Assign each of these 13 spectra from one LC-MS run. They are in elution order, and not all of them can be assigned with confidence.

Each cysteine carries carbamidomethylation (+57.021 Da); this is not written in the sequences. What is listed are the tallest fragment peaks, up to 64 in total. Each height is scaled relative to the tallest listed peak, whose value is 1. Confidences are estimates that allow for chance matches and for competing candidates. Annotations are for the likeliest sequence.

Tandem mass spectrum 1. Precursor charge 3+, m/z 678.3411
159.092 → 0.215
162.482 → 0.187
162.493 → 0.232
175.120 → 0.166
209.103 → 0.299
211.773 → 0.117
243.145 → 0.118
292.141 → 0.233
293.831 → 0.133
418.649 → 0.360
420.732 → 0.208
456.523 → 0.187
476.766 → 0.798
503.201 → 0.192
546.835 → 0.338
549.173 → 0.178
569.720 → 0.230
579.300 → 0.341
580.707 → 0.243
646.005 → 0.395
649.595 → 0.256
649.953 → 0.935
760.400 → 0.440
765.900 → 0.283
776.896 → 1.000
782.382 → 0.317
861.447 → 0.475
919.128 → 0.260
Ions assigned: 175.120 y_1, 209.103 b_2, 292.141 b_3-H3PO4, 503.201 b_4, 760.400 y_7, 765.900 y_15(2+), 861.447 y_8
Proposed sequence: AHT[Phospho]LPATVSLTTESSPGKR
Estimated probability: 80%
Alternatives: AHTLPATVS[Phospho]LTTESSPGKR, probability 5%
The fragments leave the site open.

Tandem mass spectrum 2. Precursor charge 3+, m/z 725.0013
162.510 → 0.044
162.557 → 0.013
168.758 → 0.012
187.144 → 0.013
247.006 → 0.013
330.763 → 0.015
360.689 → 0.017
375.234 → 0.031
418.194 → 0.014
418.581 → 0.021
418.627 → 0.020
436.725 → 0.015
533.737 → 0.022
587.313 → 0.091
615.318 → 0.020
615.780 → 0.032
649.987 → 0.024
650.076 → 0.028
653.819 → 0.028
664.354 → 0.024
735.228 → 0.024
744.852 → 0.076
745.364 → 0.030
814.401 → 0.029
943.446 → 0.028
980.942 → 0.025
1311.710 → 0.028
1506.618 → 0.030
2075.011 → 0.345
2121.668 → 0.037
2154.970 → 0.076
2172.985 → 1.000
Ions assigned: 375.234 y_3, 587.313 y_5, 615.780 y_10(2+), 744.852 b_14-H3PO4(2+), 814.401 b_8, 943.446 b_9, 2172.985 precursor
Proposed sequence: GRLPDSTSEPLDHT[Phospho]PDISR
Estimated probability: 60%

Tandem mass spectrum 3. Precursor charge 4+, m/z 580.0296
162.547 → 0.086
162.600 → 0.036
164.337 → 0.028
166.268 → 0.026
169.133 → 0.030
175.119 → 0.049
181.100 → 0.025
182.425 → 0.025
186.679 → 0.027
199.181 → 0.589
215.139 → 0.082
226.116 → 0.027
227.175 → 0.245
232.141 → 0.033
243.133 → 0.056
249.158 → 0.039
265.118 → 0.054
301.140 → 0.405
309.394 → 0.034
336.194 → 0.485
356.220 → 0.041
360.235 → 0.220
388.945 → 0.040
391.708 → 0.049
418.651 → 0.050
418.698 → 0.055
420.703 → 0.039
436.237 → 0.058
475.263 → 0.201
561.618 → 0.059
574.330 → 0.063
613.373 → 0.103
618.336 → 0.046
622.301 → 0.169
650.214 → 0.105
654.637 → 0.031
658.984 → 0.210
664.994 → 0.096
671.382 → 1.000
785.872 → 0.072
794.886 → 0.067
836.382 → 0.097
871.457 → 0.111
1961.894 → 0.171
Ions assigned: 175.119 y_1, 199.181 a_2, 215.139 int(LE-CO), 227.175 b_2, 232.141 y_2, 243.133 int(LE), 336.194 y_6(2+), 356.220 b_3, 360.235 y_3, 391.708 y_7-H2O(2+), 436.237 y_8(2+), 475.263 y_4, 574.330 y_5, 622.301 y_12-H3PO4(2+), 654.637 y_17(3+), 671.382 y_6, 785.872 y_14(2+), 871.457 y_8, 1961.894 y_17
Proposed sequence: LLEYLDKTSS[Phospho]SEAEPVDKGR
Estimated probability: 40%
Alternatives: LLEYLDKTS[Phospho]SSEAEPVDKGR, probability 30%; LLEYLDKTSSS[Phospho]EAEPVDKGR, probability 25%
The fragments leave the site open.

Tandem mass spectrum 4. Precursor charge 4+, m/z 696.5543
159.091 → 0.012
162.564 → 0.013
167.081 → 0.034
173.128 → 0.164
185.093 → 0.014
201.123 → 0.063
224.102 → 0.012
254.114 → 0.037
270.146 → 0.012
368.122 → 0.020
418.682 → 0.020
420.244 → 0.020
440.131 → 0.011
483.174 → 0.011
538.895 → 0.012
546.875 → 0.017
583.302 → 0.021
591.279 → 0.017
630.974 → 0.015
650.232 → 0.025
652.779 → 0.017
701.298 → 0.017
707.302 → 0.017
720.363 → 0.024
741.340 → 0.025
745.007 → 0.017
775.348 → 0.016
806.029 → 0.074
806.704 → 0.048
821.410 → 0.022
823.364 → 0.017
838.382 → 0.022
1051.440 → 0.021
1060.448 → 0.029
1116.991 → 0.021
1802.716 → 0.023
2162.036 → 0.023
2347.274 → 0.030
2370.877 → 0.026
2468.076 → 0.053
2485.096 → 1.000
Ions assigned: 159.091 Imm-W, 167.081 int(PS-H2O), 173.128 a_2, 185.093 int(PS), 201.123 b_2, 270.146 b_3-H3PO4, 368.122 b_3, 420.244 y_4, 583.302 y_5, 591.279 y_10(2+), 720.363 y_6, 741.340 y_13(2+), 806.029 y_21(3+), 821.410 y_7, 1051.440 b_9, 2485.096 y_22-H3PO4
Proposed sequence: SIS[Phospho]PSLEEQNHNADSSWTHYSSVK
Estimated probability: 85%
Molecular formula: C115H172N33O46P; Precursor mass error: +0.3 ppm

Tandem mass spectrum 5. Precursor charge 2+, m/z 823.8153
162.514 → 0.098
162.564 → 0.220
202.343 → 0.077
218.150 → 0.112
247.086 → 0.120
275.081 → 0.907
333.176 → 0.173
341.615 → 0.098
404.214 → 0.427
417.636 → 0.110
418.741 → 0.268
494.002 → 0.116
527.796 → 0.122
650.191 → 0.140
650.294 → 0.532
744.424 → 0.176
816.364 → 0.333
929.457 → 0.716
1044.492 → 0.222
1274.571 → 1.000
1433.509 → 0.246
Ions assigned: 218.150 y_2, 247.086 a_2, 275.081 b_2, 333.176 y_3, 404.214 y_4, 816.364 y_8-H3PO4, 929.457 y_9-H3PO4, 1044.492 y_10-H3PO4, 1274.571 y_12-H3PO4
Proposed sequence: NCTEDLS[Phospho]DVEADAK
Estimated probability: 99%
Molecular formula: C61H100N17O32PS; Precursor mass error: -1.1 ppm

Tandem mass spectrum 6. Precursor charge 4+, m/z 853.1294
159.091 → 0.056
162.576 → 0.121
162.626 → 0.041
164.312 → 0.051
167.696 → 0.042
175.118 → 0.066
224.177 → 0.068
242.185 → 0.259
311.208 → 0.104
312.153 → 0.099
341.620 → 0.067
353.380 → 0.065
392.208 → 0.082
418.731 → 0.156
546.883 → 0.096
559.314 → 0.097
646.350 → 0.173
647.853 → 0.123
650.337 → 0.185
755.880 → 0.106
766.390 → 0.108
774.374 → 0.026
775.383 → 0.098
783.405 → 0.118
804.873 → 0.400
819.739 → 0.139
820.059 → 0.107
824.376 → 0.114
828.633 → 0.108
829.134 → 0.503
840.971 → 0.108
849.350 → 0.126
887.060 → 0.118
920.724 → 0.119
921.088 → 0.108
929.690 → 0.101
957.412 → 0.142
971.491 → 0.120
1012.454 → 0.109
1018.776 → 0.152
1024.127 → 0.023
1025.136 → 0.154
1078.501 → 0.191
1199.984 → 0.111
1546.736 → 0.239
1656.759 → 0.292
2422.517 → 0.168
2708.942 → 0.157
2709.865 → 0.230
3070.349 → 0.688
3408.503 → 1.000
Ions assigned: 159.091 Imm-W, 175.118 y_1, 224.177 b_2-H2O, 242.185 b_2, 311.208 b_3-H3PO4, 392.208 y_7(2+), 559.314 y_5, 646.350 y_6, 766.390 y_7-NH3, 783.405 y_7, 828.633 precursor-H3PO4(4+), 971.491 y_9, 1078.501 y_18(2+), 1546.736 y_13, 3070.349 y_26-H3PO4
Proposed sequence: LKS[Phospho]LETEEDETQNEHFQNWSTHSAEIAR
Estimated probability: 60%
Alternatives: LKSLET[Phospho]EEDETQNEHFQNWSTHSAEIAR, probability 25%
The fragments leave the site open.

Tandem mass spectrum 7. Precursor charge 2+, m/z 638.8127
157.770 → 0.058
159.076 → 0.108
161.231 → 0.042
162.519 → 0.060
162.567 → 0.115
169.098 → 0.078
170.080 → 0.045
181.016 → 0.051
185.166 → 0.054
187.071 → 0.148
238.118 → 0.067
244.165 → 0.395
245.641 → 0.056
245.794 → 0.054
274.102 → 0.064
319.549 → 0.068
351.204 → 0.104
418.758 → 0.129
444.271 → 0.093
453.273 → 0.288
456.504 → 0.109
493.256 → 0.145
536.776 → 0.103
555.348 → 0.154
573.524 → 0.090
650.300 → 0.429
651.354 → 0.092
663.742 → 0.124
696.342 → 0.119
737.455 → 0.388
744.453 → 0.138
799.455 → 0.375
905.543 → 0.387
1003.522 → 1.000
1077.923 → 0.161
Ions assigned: 159.076 a_2, 169.098 int(PA), 187.071 b_2, 244.165 y_2, 274.102 b_3, 453.273 y_9-H3PO4(2+), 493.256 y_9-H2O(2+), 536.776 y_10-H2O(2+), 555.348 y_5, 737.455 y_7-H3PO4, 905.543 y_9-H3PO4, 1003.522 y_9
Proposed sequence: DASPAIS[Phospho]PLTPK
Estimated probability: 90%
Molecular formula: C53H90N13O21P; Precursor mass error: -0.3 ppm

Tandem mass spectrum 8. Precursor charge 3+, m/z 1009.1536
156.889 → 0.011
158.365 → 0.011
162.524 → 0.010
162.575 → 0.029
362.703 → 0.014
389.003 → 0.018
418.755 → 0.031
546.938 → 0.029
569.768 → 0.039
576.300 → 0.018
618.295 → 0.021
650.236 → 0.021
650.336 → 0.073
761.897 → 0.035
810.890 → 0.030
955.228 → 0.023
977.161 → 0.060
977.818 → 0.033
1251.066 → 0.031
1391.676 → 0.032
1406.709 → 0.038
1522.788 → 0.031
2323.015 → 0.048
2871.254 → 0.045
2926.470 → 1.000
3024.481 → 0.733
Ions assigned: 569.768 b_10(2+), 576.300 y_5, 618.295 b_11(2+), 761.897 y_15-H3PO4(2+), 810.890 y_15(2+), 1251.066 y_23(2+), 1522.788 y_15-H3PO4
Proposed sequence: SSRPPEPVQCPVAPTLSHGAS[Phospho]LTSLNDK
Estimated probability: 25%
Alternatives: SSRPPEPVQCPVAPTLS[Phospho]HGASLTSLNDK, probability 15%; SSRPPEPVQCPVAPTLSHGASLT[Phospho]SLNDK, probability 10%; SSRPPEPVQCPVAPT[Phospho]LSHGASLTSLNDK, probability 5%
The fragments leave the site open.

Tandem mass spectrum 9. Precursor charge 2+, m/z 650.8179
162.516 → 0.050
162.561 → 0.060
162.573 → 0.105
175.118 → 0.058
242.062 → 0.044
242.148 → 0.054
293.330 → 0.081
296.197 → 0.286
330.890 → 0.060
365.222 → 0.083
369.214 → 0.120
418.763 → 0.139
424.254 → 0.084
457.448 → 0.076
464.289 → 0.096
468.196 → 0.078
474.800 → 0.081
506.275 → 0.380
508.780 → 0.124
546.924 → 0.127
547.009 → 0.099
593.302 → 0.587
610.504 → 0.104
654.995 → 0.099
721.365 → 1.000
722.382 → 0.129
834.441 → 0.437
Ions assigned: 175.118 y_1, 242.148 int(LQ), 369.214 b_4-H3PO4, 506.275 y_4, 508.780 y_9-H3PO4(2+), 593.302 y_5, 721.365 y_6, 834.441 y_7
Proposed sequence: VSS[Phospho]LLQSPSFR
Estimated probability: 70%
Alternatives: VS[Phospho]SLLQSPSFR, probability 25%
The fragments leave the site open.

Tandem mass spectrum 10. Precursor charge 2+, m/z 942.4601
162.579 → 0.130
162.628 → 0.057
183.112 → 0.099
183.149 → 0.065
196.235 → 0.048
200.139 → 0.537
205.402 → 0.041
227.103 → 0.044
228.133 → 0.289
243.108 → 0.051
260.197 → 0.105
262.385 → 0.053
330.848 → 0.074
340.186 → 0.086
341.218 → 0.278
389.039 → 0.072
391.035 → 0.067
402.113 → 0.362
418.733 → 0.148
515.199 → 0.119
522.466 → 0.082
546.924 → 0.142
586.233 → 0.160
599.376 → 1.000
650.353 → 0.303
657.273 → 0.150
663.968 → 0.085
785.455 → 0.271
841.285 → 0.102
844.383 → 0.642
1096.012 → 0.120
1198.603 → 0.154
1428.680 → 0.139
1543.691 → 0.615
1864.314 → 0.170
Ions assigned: 200.139 a_2, 227.103 int(PE), 228.133 b_2, 243.108 int(NQ), 260.197 y_2, 340.186 int(PEI), 341.218 b_3, 599.376 y_5, 785.455 y_6, 1198.603 y_10, 1428.680 y_12, 1543.691 y_13
Proposed sequence: NLIDDDGNNQWPEILK
Estimated probability: 90%
Molecular formula: C82H126N22O29; Precursor mass error: -0.2 ppm

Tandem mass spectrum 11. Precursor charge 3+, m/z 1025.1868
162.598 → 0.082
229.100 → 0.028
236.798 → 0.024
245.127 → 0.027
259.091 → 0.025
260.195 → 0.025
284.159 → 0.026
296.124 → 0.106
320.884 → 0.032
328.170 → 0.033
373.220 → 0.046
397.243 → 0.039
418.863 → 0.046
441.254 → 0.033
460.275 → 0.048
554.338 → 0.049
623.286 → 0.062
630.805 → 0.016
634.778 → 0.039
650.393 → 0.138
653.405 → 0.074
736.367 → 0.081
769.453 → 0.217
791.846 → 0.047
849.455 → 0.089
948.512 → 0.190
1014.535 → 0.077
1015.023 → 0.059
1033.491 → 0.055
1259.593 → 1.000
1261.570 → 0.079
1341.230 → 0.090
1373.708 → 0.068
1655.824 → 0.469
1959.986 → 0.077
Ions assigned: 229.100 int(PM), 245.127 int(PF), 259.091 int(EE), 260.195 y_2, 284.159 int(PSV), 296.124 b_3-H3PO4, 328.170 int(PMV), 373.220 int(PFK), 397.243 int(PSVI), 460.275 y_4, 554.338 int(PMVLI), 623.286 b_6-H3PO4, 653.405 int(PMVLIV), 736.367 y_13(2+), 849.455 b_8-H3PO4, 948.512 b_9-H3PO4, 1014.535 y_18(2+), 1033.491 y_9, 1259.593 y_11, 1655.824 y_15
Proposed sequence: T[Phospho]PDPMVLIVPFKPSVIPEETVEDAELK
Estimated probability: 90%
Molecular formula: C137H222N29O46PS; Precursor mass error: +0.1 ppm

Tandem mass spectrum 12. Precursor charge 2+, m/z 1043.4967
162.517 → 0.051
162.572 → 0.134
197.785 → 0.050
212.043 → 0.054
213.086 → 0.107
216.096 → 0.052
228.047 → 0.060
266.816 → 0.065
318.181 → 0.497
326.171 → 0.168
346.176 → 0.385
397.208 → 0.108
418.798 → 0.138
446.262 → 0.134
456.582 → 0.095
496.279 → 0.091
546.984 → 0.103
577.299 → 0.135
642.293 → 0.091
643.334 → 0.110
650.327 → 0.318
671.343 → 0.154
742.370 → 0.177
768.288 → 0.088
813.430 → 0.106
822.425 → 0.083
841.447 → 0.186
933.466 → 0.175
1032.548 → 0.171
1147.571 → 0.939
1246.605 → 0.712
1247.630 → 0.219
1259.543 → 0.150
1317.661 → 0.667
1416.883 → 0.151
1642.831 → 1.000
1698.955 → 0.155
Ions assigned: 213.086 int(PD), 326.171 int(IPD), 346.176 b_3-H3PO4, 397.208 int(PDLA), 446.262 y_4, 496.279 int(PDLAV), 577.299 y_5, 650.327 y_12-H2O(2+), 671.343 b_6-H3PO4, 742.370 b_7-H3PO4, 841.447 b_8-H3PO4, 933.466 y_8, 1032.548 y_9, 1147.571 y_10, 1317.661 y_12, 1642.831 y_15
Proposed sequence: YS[Phospho]IPDLAVDVEQVMGLEK
Estimated probability: 90%
Molecular formula: C89H145N20O33PS; Precursor mass error: +2.3 ppm

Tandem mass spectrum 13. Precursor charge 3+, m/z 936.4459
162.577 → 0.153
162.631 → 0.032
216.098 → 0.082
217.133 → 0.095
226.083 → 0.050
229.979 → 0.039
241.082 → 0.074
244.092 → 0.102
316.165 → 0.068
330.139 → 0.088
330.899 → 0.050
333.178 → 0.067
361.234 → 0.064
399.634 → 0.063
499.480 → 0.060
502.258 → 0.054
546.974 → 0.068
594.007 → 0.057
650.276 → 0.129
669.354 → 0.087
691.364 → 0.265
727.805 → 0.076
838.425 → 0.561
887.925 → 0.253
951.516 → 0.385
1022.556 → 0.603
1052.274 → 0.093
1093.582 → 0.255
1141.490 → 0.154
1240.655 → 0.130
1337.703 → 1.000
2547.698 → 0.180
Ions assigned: 216.098 int(SQ), 241.082 b_2-H2O, 244.092 int(DQ), 316.165 int(PFA), 330.139 int(SQN), 333.178 y_3, 669.354 y_13(2+), 691.364 y_7, 838.425 y_8, 951.516 y_9, 1022.556 y_10, 1093.582 y_11, 1141.490 b_10, 1240.655 y_12, 1337.703 y_13
Proposed sequence: [Acetyl]-TDQGNNNQNISQNPFAALFSSLADAK
Estimated probability: 90%
Molecular formula: C119H183N35O44; Precursor mass error: +0.0 ppm

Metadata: The sample under study is from Carassius carassius. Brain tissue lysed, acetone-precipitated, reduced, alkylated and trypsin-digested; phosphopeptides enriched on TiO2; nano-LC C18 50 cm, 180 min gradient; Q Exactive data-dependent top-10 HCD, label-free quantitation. The sample: material: brain; extract: phosphopeptides (TiO2 enrichment). The digesting enzyme was trypsin. What were the spectra measured on? Q Exactive.